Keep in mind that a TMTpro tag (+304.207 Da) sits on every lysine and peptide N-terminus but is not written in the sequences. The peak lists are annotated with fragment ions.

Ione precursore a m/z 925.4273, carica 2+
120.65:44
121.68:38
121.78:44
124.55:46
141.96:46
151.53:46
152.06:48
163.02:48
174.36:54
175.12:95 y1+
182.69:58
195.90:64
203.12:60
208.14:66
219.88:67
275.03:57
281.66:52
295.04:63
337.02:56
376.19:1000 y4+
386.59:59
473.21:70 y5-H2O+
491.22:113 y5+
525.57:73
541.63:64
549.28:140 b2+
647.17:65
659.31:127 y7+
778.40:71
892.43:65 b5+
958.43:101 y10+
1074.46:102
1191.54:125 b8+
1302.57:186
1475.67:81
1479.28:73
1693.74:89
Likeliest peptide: EDLDDNANPAN(+0.98)GSGR
Assignment confidence: 85%
Modified residues: deamidation on N11
Molecular formula: C67[13C]7H117N21[15N]2O32
Monoisotopic mass: 1848.8411 Da
Error: -0.5 ppm
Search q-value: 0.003
Source protein: Protein phosphatase 1 regulatory subunit 3A (Ppp1r3a, Q99MR9)
Protein's organism: Mus musculus
Residues the ladder does not order: E1-D2, L3-D5, N6-N8, P9-A10, G12-G14

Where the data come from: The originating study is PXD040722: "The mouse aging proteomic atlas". Species sampled: Mus musculus. Recorded for this sample: strain: C57BL/6J; genotype: wild type; mixed in run: ages 6, 15, 24 and 30 months. Protease for the digest: trypsin. The instrument was Orbitrap Fusion Lumos.